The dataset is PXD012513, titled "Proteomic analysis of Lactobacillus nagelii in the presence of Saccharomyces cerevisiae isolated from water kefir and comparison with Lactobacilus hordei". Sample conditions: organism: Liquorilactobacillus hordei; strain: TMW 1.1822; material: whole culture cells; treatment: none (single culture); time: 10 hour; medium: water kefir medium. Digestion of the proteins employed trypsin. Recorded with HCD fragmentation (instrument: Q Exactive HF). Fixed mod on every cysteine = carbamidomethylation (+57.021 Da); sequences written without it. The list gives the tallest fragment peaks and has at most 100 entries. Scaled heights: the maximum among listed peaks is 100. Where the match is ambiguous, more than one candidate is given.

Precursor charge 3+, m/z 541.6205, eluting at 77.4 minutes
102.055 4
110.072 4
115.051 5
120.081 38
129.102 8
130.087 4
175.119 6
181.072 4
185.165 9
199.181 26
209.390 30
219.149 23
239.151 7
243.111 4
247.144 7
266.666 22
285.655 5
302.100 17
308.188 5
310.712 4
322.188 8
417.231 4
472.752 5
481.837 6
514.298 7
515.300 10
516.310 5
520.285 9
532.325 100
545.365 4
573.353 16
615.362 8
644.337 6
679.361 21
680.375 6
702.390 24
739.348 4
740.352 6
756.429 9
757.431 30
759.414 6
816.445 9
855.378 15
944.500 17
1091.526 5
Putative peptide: VRLGFEGGQM(+15.99)PLFR, probability 99%
Elemental formula: C73H115N21O19S
Matched intensity: 57%
Bond coverage: 8 of 13
Observed mass: 1621.840 Da
Stretches of unproven order: V1-F5, P11-L12
Assigned peaks:
102.055 imm E
115.051 int GG
120.081 b(2)-NH3++
175.119 y(1)
239.151 b(2)-NH3
243.111 int GGQ
266.666 y(4)++
322.188 y(2)
472.752 b(9)++
515.300 y(4)-NH3
520.285 p-CH4SO+++
532.325 y(4)
573.353 b(5)
615.362 y(5)-CH4SO
679.361 y(5)
702.390 b(6)
759.414 b(7)
816.445 b(8)
944.500 b(9)
1091.526 b(10)